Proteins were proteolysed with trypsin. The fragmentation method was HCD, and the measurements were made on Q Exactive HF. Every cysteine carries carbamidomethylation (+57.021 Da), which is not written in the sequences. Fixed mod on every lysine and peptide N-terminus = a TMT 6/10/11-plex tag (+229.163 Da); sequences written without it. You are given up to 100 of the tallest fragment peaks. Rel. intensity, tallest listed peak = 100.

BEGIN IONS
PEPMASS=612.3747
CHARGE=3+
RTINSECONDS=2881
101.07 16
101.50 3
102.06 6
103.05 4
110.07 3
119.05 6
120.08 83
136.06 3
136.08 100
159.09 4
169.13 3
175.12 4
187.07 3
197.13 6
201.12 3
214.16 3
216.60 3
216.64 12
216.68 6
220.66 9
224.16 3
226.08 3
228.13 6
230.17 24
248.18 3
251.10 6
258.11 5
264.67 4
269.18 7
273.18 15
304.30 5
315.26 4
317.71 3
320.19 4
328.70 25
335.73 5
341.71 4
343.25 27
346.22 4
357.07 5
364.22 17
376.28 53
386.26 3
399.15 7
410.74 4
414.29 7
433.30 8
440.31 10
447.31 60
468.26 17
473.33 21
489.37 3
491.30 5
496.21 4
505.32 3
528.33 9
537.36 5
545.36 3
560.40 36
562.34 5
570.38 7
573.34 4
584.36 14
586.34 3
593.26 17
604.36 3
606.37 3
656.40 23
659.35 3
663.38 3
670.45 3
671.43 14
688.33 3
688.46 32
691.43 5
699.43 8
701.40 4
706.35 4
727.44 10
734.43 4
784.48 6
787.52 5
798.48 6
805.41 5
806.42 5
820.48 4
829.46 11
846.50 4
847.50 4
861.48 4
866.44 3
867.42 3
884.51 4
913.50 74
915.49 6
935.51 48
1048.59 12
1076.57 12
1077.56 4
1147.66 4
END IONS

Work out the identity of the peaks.
* 101.07 = imm Q
* 102.06 = imm E
* 224.16 = y2++
* 230.17 = cleaved tag
* 315.26 = a1
* 343.25 = b1
* 376.28 = y1
* 399.15 = int(PGED)
* 440.31 = b2
* 447.31 = y2
* 496.21 = int(PPGED)
* 537.36 = b3
* 560.40 = y3
* 593.26 = int(PPPGED)
* 606.37 = prec-H2O+++
* 670.45 = y4-H2O
* 671.43 = y4-NH3
* 688.46 = y4
* 691.43 = b5
* 787.52 = y5
* 820.48 = b6
* 935.51 = b7
* 1048.59 = b8
* 1147.66 = b9

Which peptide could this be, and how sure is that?
LPPPGEDLVQLAK
Est. probability: 99%